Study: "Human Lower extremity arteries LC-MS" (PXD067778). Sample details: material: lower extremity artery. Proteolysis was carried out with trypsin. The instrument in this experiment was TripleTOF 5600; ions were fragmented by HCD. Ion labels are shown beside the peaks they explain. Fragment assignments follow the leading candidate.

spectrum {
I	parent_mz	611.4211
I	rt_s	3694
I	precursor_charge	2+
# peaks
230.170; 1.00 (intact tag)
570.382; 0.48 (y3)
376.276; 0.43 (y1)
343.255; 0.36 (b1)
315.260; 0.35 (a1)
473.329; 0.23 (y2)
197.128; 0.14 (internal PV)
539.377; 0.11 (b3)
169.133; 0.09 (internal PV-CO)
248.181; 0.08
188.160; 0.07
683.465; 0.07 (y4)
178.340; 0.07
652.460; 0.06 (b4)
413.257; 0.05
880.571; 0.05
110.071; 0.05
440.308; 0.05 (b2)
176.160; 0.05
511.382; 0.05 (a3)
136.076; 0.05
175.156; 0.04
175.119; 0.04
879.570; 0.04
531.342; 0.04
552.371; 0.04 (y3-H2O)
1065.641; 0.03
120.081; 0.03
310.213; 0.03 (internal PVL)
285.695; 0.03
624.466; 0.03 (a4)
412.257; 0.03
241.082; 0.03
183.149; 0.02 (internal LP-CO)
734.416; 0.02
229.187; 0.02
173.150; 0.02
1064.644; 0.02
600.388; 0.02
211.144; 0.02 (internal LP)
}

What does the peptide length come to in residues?
Length: 7 residues.

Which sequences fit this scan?
[+229.1629]-LPVLPPK[+229.1629]
ID confidence: 0.99

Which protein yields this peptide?
Mimecan (OGN, P20774), residues 182 to 188.